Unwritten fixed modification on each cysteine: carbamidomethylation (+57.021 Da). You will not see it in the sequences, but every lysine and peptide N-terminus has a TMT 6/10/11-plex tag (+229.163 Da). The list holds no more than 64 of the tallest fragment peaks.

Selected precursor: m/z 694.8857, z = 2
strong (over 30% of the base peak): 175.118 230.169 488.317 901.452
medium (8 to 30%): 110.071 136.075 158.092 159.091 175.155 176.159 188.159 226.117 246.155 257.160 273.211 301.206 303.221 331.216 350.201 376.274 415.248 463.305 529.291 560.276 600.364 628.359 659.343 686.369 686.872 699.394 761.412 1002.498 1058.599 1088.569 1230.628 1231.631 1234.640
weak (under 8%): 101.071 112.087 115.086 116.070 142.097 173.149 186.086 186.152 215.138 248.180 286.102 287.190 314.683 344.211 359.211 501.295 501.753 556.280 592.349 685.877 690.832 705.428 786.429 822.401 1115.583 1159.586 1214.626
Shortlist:
- ANNVASDTLVR - near certain
Mods: only the fixed ones
Mass error: -3.9 ppm
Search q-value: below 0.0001
Protein: Nibrin (Nbn, Q9R207)
Residues: 414-424
Protein's organism: Mus musculus
Peak identities: whole tag = 230.169, y1 = 175.118, y4 = 488.317, b7 = 901.452, b3 = 529.291, b1 = 301.206, b4 = 628.359, a1 = 273.211, b5 = 699.394, y1-NH3 = 158.092, prec-NH3++ M+1 = 686.872, prec-NH3++ = 686.369, b8 = 1002.498, y2-NH3 = 257.160, b2 = 415.248, y7 = 761.412, y10 = 1088.569, a4 = 600.364, int TL = 215.138, b9 = 1115.583, a3 = 501.295, prec-H2O++ = 685.877, imm R-NH3 = 112.087, b6 = 786.429

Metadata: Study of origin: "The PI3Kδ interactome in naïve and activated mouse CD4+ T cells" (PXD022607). The sample originates from Mus musculus. Affinity purification of biotin-tagged PI3K p110δ from primary mouse CD4+ T cells, compared with control purifications from BirA-only mice, identifies the p110δ interactome. Purifications from unstimulated and TCR-stimulated cells were compared, and the interactome of naïve CD4+ T cells was compared with that of IL-2-expanded T cell blasts. Three independent experiments were TMT10plex-labelled and pooled. The sample: material: CD4+ T cell blasts; extract: streptavidin affinity purification; mixed: p110δ-AviTag vs control pull-down, unstimulated vs TCR-stimulated. For digestion, trypsin was used. Tandem mass spectra were obtained on Q Exactive Plus by means of HCD fragmentation.